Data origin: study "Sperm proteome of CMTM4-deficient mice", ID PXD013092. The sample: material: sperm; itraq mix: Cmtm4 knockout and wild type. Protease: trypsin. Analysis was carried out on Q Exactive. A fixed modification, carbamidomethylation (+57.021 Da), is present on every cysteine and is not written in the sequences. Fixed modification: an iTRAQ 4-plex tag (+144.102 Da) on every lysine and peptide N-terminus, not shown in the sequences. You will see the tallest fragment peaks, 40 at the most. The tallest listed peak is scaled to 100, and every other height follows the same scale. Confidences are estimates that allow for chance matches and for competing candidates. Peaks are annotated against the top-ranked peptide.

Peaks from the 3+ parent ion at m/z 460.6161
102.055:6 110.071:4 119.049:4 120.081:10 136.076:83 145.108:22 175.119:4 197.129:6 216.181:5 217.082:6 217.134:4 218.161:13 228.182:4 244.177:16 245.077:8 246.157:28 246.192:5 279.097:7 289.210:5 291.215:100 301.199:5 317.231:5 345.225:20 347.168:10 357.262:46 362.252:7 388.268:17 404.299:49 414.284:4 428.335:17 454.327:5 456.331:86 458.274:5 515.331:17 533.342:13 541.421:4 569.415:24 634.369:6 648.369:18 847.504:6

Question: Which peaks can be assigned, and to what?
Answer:
ion	m/z
y1	291.215
b3	456.331
imm. Y	136.076
y2	404.299
b2	357.262
b4	569.415
tag ion	145.108
y4	648.369
a3	428.335
y3-18	515.331
b1	244.177
y3	533.342
internal DE	245.077
internal YD	279.097
internal DE-28	217.082
b6	847.504
imm. E	102.055
a1	216.181
a4	541.421

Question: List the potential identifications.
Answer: VLVLYDEIK, probability 99%

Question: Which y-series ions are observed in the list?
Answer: y1, y2, y3 and y4.

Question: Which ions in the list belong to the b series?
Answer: b1, b2, b3, b4 and b6.

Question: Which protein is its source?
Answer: ADP/ATP translocase 1 (Slc25a4, P48962), residues 287 to 295 (shared; other genes: 1).